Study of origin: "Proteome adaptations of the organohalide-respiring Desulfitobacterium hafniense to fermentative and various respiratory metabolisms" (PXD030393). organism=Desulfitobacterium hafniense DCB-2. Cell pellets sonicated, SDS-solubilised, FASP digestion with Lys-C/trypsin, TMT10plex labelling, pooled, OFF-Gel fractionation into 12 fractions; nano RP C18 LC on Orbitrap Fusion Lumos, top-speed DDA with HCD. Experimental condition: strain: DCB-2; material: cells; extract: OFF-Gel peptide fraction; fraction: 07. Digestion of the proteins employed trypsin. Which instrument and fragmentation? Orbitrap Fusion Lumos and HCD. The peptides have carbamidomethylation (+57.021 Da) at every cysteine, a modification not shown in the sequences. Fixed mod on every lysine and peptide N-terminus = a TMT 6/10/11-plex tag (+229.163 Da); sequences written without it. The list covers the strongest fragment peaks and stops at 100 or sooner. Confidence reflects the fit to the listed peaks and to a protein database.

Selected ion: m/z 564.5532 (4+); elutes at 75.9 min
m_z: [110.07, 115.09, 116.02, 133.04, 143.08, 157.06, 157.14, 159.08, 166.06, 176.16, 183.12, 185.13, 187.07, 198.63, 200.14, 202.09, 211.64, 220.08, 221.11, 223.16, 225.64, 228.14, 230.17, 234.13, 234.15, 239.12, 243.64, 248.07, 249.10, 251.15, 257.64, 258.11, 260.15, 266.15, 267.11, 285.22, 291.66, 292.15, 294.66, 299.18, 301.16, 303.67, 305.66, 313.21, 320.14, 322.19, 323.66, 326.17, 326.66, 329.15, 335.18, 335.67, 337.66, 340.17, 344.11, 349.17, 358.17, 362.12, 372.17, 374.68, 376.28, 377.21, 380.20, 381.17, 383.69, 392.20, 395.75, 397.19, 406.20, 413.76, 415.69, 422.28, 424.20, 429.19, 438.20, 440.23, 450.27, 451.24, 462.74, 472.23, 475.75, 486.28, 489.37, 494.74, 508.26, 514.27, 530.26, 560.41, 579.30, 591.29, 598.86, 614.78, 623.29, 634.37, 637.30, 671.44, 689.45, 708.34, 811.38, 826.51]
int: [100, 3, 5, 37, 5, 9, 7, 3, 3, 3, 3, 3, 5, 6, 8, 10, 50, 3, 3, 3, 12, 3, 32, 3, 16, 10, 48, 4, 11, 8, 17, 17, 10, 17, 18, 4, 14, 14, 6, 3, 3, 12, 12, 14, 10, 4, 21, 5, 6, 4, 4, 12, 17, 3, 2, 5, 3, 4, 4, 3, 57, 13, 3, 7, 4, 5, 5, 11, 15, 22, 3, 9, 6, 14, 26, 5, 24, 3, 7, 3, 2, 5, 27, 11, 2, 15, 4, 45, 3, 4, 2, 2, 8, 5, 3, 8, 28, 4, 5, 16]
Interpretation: M(+15.99)HCSNLAADALHEAIK
Conf.: 99%
Modified residues: oxidation on M1; Molecular formula: C90[13C]8H161N25[15N]2O29S2; Theoretical neutral mass: 2254.1604 Da; Error: +10.3 ppm; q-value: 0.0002; Organism: Desulfitobacterium hafniense
Annotated peaks: 110.07 immonium H, 376.28 y1, 560.41 y3, 133.04 immonium C(cam), 230.17 intact tag, 689.45 y4, 489.37 y2, 438.20 b5++, 450.27 b2-CH4SO, 413.76 y5++, 267.11 internal HE, 337.66 b3++, 258.11 internal AAD, 257.64 b2++, 826.51 y5, 514.27 b2, 429.19 b5-H2O++, 377.21 b1, 494.74 b6++, 249.10 internal HE-H2O, 239.12 internal HE-CO, 202.09 internal SN, 251.15 internal LH, 200.14 internal NL-CO, 671.44 y4-H2O, 623.29 b9++, 381.17 b4++, 157.14 internal LA-CO, 634.37 y10++, 187.07 internal AD, 143.08 internal AA, 486.28 a2, 811.38 b5-CH4SO, 248.07 internal CS, 362.12 internal CSN, 530.26 b7++, 322.19 internal ALH, 372.17 b4-H2O++, 329.15 internal AADA, 185.13 internal LA, 220.08 internal CS-CO, 228.14 internal NL, 159.08 internal AD-CO, 223.16 internal LH-CO, 299.18 internal NLA, 115.09 internal AA-CO, 380.20 internal LHE, 451.24 internal ALHE, 614.78 b9-NH3++, 598.86 y9++, 344.11 internal CSN-H2O